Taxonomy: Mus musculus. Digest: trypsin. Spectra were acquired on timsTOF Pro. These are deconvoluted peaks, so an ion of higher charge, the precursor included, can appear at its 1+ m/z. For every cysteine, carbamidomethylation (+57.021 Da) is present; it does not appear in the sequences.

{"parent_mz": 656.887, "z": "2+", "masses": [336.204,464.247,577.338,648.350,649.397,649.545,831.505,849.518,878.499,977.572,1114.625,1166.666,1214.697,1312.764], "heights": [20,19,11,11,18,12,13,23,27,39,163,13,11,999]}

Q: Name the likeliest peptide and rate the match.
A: VVHVK(hib)SLPGYK [0.90]

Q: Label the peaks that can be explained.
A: 1312.764 -> parent | 1114.625 -> y(9) | 977.572 -> y(8) | 878.499 -> y(7) | 849.518 -> b(7) | 336.204 -> b(3) | 464.247 -> y(4) | 649.397 -> b(5) | 1166.666 -> b(10) | 831.505 -> b(7)-H2O | 577.338 -> y(5)

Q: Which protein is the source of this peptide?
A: Isocitrate dehydrogenase [NAD] subunit, mitochondrial (Idh3b, Q91VA7), residues 141 to 151.

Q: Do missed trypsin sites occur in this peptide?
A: Missed cleavages: none.

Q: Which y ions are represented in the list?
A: y4, y5, y7, y8 and y9.

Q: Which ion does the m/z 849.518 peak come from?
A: It is b(7) at m/z 849.518: the first 7 residues (VVHVKSL), charge 1+.